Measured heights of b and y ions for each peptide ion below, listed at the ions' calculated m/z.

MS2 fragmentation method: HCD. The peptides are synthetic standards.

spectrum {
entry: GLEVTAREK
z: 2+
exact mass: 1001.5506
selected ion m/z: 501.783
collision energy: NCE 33
      m/e         I Annotation
  147.113       160        y1
  171.113       519        b2
  276.155        10        y2
  300.155       310        b3
  302.674        40    y5(2+)
  352.208        60    y6(2+)
  399.224        30        b4
  416.730       200    y7(2+)
  432.257        60        y3
  473.272        50    y8(2+)
  503.294       240        y4
  604.341       999        y5
  703.410       739        y6
  727.410        30        b7
  832.452       749        y7
  856.452        30        b8
}

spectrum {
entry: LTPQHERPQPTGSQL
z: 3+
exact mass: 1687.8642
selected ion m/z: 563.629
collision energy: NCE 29
      m/e         I Annotation
  132.102       753        y1
  215.139       410        b2
  260.160        49        y2
  347.193        33        y3
  544.286       180    b9(2+)
  643.336       131   b11(2+)
  671.847       410   b12(2+)
  706.352       982        b6
  715.363       999   b13(2+)
  737.873       180   y13(2+)
  779.392       672   b14(2+)
  862.453        49        b7
 1087.564        98        b9
}

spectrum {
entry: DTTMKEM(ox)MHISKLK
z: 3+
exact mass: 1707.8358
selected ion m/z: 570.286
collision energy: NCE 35
      m/e         I Annotation
  147.113       999        y1
  217.082       440        b2
  260.197       310        y2
  318.130        80        b3
  363.237        90    y6(2+)
  475.324       310        y4
  588.408       240        y5
  630.844       300   y10(2+)
  696.364       260   y11(2+)
  725.467       120        y6
  746.888       180   y12(2+)
  856.507        60        y7
 1132.585        60        y9
 1260.680        60       y10
}

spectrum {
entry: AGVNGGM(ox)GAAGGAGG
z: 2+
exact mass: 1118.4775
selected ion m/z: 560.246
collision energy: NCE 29
      m/e         I Annotation
  129.066       180        b2
  133.061       999        y2
  204.098       210        y3
  228.134       110        b3
  261.119        60        y4
  318.141       170        y5
  342.177        80        b4
  389.178       200        y6
  517.237        90        y8
  731.314       120        b9
  778.315       100       y11
  802.351        70       b10
  916.394       430       b12
  987.431       120       b13
}

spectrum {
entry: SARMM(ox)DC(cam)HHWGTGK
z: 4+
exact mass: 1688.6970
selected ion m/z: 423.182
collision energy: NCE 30
      m/e         I Annotation
  147.113       714        y1
  158.092       173    b3(2+)
  159.076       408        b2
  204.134       540        y2
  223.613       102    b4(2+)
  274.645        61    y5(2+)
  297.130        51    b5(2+)
  305.182       265        y3
  315.178       632        b3
  328.149       306    y8(3+)
  343.174       510    y6(2+)
  354.644        41    b6(2+)
  362.203       856        y4
  411.704       408    y7(2+)
  443.508        31   b10(3+)
  446.218       306        b4
  462.515        82   b11(3+)
  491.719       591    y8(2+)
  496.197        61   b12(3+)
  503.189        61    b8(2+)
  511.217       540   y12(3+)
  515.204        82   b13(3+)
  534.896       948   y13(3+)
  548.283       999        y5
  549.233       306    y9(2+)
  571.718       245    b9(2+)
  593.253        82        b5
  622.750        61   y10(2+)
  685.342       550        y6
  688.271       102   y11(2+)
  693.268       102   b11(2+)
  708.280       275        b6
  822.401       102        y7
  868.311        92        b7
 1005.370       204        b8
}

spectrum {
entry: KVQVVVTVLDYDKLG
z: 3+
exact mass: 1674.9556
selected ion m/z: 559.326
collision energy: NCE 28
      m/e         I Annotation
  189.123       569        y2
  277.687        50    b5(2+)
  298.158        50    y5(2+)
  317.218       150        y3
  356.229        30        b3
  377.745       210    b7(2+)
  412.213       200    y7(2+)
  427.279        70    b8(2+)
  432.245       200        y4
  455.298       170        b4
  554.366       390        b5
  595.309       470        y5
  653.434       430        b6
  710.336       999        y6
  744.427        30   b13(2+)
  754.482       689        b7
  800.969        30   b14(2+)
  823.420       719        y7
  853.551       719        b8
  922.488        90        y8
 1023.536        80        y9
 1081.662        60       b10
}

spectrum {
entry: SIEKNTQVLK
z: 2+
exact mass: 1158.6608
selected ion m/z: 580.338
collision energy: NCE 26
      m/e         I Annotation
  147.113       400        y1
  201.123       509        b2
  260.197       390        y2
  330.166       150        b3
  359.265        90        y3
  401.209       130    b7(2+)
  415.758       140    y7(2+)
  450.743       120    b8(2+)
  480.280       829    y8(2+)
  536.822       220    y9(2+)
  588.372       140        y5
  702.414       599        y6
  801.410       260        b7
  830.509       539        y7
  900.479       490        b8
  959.552       999        y8
 1013.563       360        b9
}

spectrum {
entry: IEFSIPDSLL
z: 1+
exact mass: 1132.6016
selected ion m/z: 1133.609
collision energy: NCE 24
      m/e         I Annotation
  390.202        20        b3
  477.234        60        b4
  544.298       999        y5
  590.318        90        b5
  657.382        50        y6
  744.414        20        y7
  802.398        20        b7
  889.430        40        b8
  891.482        30        y8
 1002.514        70        b9
}

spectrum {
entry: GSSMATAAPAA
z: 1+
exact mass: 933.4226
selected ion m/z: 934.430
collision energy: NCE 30
      m/e         I Annotation
  161.092        30        y2
  329.182       999        y4
  363.133       170        b4
  400.219       420        y5
  434.170       100        b5
  535.218       240        b6
  572.304        20        y7
  606.255       420        b7
  677.292        10        b8
  774.345        80        b9
  845.382        80       b10
}

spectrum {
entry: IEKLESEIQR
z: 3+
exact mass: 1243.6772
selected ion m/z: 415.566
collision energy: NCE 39
      m/e         I Annotation
  175.119       729        y1
  243.134       220        b2
  303.178       559        y2
  371.229       260        b3
  416.262       749        y3
  484.313        50        b4
  501.783        40    y8(2+)
  545.304       240        y4
  632.336       869        y5
  761.379       899        y6
  874.463       999        y7
}

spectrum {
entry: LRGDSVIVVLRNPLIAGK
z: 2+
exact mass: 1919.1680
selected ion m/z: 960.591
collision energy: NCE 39
      m/e         I Annotation
  147.113       278        y1
  204.134       222        y2
  270.192       278        b2
  275.171       389        y3
  388.255       222        y4
  442.241       999        b4
  529.273       111        b5
  598.392       166        y6
  604.877       444   b11(2+)
  628.341       166        b6
  661.899       333   b12(2+)
  712.435       111        y7
  741.425       222        b7
  766.967       166   b14(2+)
  823.509       166   b15(2+)
  840.494       444        b8
  859.028       111   b16(2+)
  887.539       166   b17(2+)
  904.049       111   y17(2+)
  939.562       444        b9
  981.620       111        y9
 1052.646       166       b10
 1179.757       222       y11
 1292.841       278       y12
 1478.942       500       y14
 1650.990       166       y16
}

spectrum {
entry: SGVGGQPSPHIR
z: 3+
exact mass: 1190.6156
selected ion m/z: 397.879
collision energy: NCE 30
      m/e         I Annotation
  145.061        90        b2
  175.119        80        y1
  244.129        40        b3
  261.661        90    y4(2+)
  288.203        40        y2
  301.151        10        b4
  305.177        20    y5(2+)
  353.703       240    y6(2+)
  425.262        40        y3
  474.754        70    y9(2+)
  522.315       320        y4
  609.347       110        y5
  706.399       999        y6
  948.501        30        y9
}

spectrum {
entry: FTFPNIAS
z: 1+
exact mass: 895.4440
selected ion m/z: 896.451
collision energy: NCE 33
      m/e         I Annotation
  177.087        30        y2
  249.123       130        b2
  290.171        40        y3
  404.214        40        y4
  493.245        40        b4
  501.267       999        y5
  607.287       100        b5
  648.335       250        y6
  720.372       160        b6
  791.409        50        b7
}

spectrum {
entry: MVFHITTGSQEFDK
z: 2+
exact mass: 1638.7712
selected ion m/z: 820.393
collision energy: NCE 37
      m/e         I Annotation
  147.113       460        y1
  231.116       500        b2
  262.140       679        y2
  378.185        90        b3
  409.208       470        y3
  515.244       849        b4
  538.251       270        y4
  628.328       400        b5
  631.804       200   y11(2+)
  666.309        90        y5
  729.375       130        b6
  753.341       180        y6
  810.363       410        y7
  911.411       380        y8
  974.476        60        b9
 1012.458       999        y9
 1125.542       599       y10
 1262.601       190       y11
 1409.670       120       y12
}